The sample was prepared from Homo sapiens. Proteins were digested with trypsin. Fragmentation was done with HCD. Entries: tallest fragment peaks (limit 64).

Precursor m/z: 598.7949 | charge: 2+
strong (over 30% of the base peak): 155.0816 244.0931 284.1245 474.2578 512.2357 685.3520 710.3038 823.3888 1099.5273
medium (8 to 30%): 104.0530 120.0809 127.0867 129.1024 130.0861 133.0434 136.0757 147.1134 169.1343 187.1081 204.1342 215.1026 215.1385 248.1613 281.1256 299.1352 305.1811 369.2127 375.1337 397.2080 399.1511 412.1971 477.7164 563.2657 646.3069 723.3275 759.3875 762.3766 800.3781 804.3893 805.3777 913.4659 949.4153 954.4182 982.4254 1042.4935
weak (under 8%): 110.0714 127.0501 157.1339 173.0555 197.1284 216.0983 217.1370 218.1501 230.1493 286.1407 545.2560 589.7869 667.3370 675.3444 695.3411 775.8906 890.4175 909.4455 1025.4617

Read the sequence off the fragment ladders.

Precursor neutral mass is 1195.575 Da (m/z 598.7949, charge state 2+).

y series read C-terminus first; origin at water plus a proton (19.018):
y1 147.1134: +128.0956 = K
y2 248.1613: +101.0479 = T
y4 474.2578: +226.0965 = tentatively E + P, order unknown
y6 685.3520: +211.0942 = tentatively N + P, order unknown
y7 800.3781: +115.0261 = D
y8 913.4659: +113.0878 = L/I
y9 1042.4935: +129.0276 = E
y10 1099.5273: +57.0338 = G
Whole peptide (MH+) minus the last y ion: 97.06 = P

From a start of one proton (1.007), the b ions read from the N-terminal end:
b2 155.0816: +154.0743 = tentatively G + P, order unknown
b3 284.1245: +129.0429 = E
b4 397.2080: +113.0835 = L/I
b5 512.2357: +115.0277 = D
b7 723.3275: +211.0918 = tentatively N + P, order unknown
b9 949.4153: +226.0878 = tentatively E + P, order unknown
From the final b ion to the full peptide (MH+, water subtracted): 229.16 = tentatively K + T, order unknown

Reading, N- to C-terminus: PGELD[211.0918 Da][226.0878 Da]TK (unresolved stretches are given as masses). L = Leu or Ile.

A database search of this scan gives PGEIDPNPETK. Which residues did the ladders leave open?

Gap 211.0918 -> PN (211.096)
Gap 226.0878 -> PE (226.095)
Whole peptide: calculated 1195.572 Da, measured 1195.575.

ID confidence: 99%
Explained peaks: 147.11 (y1); 248.16 (y2); 474.26 (y4); 685.35 (y6); 800.38 (y7); 913.47 (y8); 1042.49 (y9); 1099.53 (y10); 155.08 (b2); 284.12 (b3); 397.21 (b4); 512.24 (b5); 723.33 (b7); 949.42 (b9); 129.10 (y1-H2O); 130.09 (y1-NH3); 230.15 (y2-H2O); 286.14 (y5-NH3²⁺); 667.34 (y6-H2O); 127.09 (a2); 369.21 (a4); 695.34 (a7); 589.79 (precursor-H2O²⁺)